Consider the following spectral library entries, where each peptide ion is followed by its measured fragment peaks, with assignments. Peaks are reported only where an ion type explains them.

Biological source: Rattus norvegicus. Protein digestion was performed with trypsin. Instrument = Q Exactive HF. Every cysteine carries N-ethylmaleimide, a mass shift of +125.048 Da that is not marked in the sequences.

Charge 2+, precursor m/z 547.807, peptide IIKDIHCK
84.081 (40) [immonium K-17]; 86.097 (100) [immonium L/I]; 110.071 (41) [immonium H]; 129.102 (93) [y1-18]; 130.086 (13) [y1-17];
147.112 (20) [y1]; 199.180 (65) [a2]; 227.175 (9) [b2]; 375.165 (16) [y2]; 434.722 (14) [y6(2+)];
491.262 (9) [y7(2+)]; 512.227 (14) [y3]; 625.313 (14) [y4]; 740.340 (22) [y5]; 850.431 (7) [y6-18];
868.433 (39) [y6]
Confidence in the match: firm, 99%

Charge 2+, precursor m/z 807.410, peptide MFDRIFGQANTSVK
120.081 (17) [immonium F]; 129.102 (100) [y1-18]; 130.086 (38) [y1-17]; 147.113 (80) [y1]; 246.180 (27) [y2];
251.120 (15) [a2]; 333.213 (23) [y3]; 434.260 (14) [y4]; 550.245 (17) [b4]; 610.846 (18) [y11(2+)];
632.301 (14) [b11-18(2+)]; 641.301 (13) [b11(2+)]; 663.319 (12) [b5]; 798.401 (22) [precursor-18(2+)]; 798.895 (32) [precursor-17(2+)];
804.416 (13) [y8]; 810.396 (19) [b6]; 867.421 (11) [b7]; 951.487 (12) [y9]; 995.480 (28) [b8];
1066.512 (28) [b9]; 1180.559 (20) [b10]; 1340.632 (11) [a12]; 1350.621 (14) [b12-18]; 1368.647 (17) [b12];
1467.712 (15) [b13]
Confidence in the match: firm, 99%